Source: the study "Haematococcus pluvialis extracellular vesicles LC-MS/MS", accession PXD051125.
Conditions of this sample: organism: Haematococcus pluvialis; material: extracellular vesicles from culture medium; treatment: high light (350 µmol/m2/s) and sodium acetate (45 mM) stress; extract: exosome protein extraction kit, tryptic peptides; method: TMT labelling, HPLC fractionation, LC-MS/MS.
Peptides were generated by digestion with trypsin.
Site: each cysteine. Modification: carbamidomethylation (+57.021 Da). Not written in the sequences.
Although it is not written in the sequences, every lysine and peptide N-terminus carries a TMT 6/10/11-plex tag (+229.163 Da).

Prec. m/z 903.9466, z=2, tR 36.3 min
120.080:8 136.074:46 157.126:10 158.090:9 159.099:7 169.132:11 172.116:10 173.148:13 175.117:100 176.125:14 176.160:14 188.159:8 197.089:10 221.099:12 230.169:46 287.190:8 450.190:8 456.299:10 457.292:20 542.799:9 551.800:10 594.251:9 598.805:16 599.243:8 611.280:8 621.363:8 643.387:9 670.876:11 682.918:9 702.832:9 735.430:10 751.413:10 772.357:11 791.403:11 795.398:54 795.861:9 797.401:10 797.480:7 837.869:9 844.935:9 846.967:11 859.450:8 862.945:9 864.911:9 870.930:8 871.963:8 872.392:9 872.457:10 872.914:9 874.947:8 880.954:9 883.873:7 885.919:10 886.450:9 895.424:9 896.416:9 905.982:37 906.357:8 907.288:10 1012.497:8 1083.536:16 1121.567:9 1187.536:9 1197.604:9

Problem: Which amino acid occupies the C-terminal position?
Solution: Residue: arginine (R).

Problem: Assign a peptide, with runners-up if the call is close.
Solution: {"GAVYNYDAIGSYER": 0.99}

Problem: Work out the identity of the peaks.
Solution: 175.117 (y1), 795.398 (y7), 136.074 (imm(Y)), 230.169 (tag ion), 457.292 (b3), 1083.536 (b8), 158.090 (y1-NH3), 594.251 (y5-NH3), 1187.536 (y10), 895.424 (prec-NH3²⁺), 611.280 (y5), 287.190 (b1), 450.190 (y3-NH3), 1012.497 (b7)

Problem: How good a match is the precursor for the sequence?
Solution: That is an error of 0.0 ppm, since the calculated m/z is 903.9466.

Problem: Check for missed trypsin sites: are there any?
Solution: None present.

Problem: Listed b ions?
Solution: b1, b3, b7 and b8.

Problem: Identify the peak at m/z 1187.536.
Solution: m/z 1187.536 = y10; the last 10 residues (NYDAIGSYER), charge 1+.